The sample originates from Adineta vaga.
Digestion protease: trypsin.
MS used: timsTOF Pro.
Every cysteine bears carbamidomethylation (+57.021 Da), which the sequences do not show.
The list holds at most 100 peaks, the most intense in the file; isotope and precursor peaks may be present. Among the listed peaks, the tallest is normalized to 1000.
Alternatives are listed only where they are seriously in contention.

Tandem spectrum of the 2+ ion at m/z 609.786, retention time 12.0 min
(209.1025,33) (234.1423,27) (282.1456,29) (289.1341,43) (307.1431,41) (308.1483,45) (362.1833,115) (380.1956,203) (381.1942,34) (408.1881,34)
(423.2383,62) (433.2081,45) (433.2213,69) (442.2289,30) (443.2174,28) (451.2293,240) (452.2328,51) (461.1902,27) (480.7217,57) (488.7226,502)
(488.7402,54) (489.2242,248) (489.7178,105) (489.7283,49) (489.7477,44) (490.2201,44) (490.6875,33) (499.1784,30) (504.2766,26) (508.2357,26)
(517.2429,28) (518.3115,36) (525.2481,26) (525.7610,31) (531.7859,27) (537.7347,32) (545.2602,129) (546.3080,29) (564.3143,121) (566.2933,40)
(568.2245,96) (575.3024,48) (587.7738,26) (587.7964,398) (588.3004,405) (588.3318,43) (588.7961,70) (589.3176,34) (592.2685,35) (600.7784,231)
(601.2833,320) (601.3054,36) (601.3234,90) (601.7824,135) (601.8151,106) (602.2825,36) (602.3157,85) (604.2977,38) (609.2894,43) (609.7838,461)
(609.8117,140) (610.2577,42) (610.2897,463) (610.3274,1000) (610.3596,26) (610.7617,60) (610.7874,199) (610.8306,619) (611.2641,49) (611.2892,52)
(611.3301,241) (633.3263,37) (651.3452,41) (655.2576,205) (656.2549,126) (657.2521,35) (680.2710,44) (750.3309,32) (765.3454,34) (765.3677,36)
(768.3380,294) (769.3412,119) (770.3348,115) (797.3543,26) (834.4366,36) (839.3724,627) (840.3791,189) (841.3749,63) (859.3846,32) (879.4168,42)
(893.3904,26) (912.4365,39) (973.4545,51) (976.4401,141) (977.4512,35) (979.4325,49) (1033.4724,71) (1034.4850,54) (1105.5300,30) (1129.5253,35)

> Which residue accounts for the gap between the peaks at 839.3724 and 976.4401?
That is a gap of 137.0677, so it matches histidine (H) (residue mass 137.0589).

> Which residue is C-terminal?
Lysine (K)

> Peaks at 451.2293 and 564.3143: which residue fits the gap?
The peaks are 113.0850 apart, matching leucine or isoleucine (L/I) with residue mass 113.0841.

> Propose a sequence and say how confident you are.
- EIHALSCTCK (confidence 0.99)

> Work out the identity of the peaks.
ion	m/z
internal-HA	209.1025
y2-H2O	289.1341
y2	307.1431
b3-H2O	362.1833
b3	380.1956
y3	408.1881
a4	423.2383
b4-H2O	433.2213
b4	451.2293
b4 M+1	452.2328
y8^2	488.7226
y8^2 M+1	489.2242
y8^2 M+2	489.7283
y9^2	545.2602
b5-H2O	546.3080
b5	564.3143
y4	568.2245
p-H2O^2	600.7784
p-H2O^2 M+1	601.2833
p-H2O^2 M+2	601.7824
p-H2O^2 M+3	602.2825
p^2	609.7838
p^2 M+1	610.2897
b6-H2O	633.3263
b6	651.3452
y5	655.2576
y5 M+1	656.2549
y5 M+2	657.2521
y6-H2O	750.3309
y6	768.3380
y6 M+1	769.3412
y7	839.3724
y7 M+1	840.3791
y7 M+2	841.3749
b8	912.4365
y8	976.4401
y8 M+1	977.4512

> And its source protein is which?
Acyl-coenzyme A oxidase (IZO911_LOCUS36129, A0A815GIJ3, Adineta steineri), residues 380 to 389 (other genes whose proteins hold it: 6).

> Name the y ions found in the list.
y2, y3, y4, y5, y6, y7, y8 and y9.